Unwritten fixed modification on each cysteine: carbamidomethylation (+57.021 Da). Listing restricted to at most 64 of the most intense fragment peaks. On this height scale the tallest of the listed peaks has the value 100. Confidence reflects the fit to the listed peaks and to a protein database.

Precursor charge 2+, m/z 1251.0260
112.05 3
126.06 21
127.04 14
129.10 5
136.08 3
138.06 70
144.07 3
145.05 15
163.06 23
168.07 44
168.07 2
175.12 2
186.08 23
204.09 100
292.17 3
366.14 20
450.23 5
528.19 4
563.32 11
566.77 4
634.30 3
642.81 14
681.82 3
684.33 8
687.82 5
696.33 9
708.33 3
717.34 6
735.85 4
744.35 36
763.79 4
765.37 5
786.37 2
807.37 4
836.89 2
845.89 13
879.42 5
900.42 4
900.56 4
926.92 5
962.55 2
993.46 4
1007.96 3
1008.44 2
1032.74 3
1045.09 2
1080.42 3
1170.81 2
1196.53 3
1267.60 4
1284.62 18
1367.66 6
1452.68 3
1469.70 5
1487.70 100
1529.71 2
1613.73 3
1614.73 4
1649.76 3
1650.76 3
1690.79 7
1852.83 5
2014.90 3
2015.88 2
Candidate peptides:
  YKN[Glycan:HexNAc2Hex5]NSDISSTR, highly likely
Modified residues: an N-glycan of composition HexNAc2Hex5 on N3
Molecular formula: C98H161N19O56
Intensity explained: 72%
Protein match: Immunoglobulin heavy constant mu (IGHM, P01871)
Position in protein: 44-54
Species: Homo sapiens
Measured neutral mass: 2500.037 Da
Residues the ladder does not order: Y1-K2, S5-D6, S8-T10
Peak assignments: y1 at 175.12 | y4 at 450.23 | y5 at 563.32 | y7 at 765.37 | y8 at 879.42 | y9 at 993.46 | b2 at 292.17 | ox HexNAc fragment at 138.06 | ox HexNAc fragment at 144.07 | ox HexNAc-2H2O at 168.07 | ox HexNAc-H2O at 186.08 | ox HexNAc at 204.09 | ox HexHexNAc at 366.14 | ox Hex2HexNAc at 528.19 | Y0²⁺ at 642.81 | Y1²⁺ at 744.35 | Y2²⁺ at 845.89 | Y3²⁺ at 926.92 | Y4²⁺ at 1007.96 | Y0 at 1284.62 | Y1 at 1487.70 | Y2 at 1690.79 | Y3 at 1852.83 | Y4 at 2014.90 | imm Y at 136.08

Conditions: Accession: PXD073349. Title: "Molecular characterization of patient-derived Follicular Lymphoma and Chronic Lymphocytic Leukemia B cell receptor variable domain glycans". The sample material stems from Homo sapiens. Protease for the digest: trypsin. Spectra from Orbitrap Exploris 480.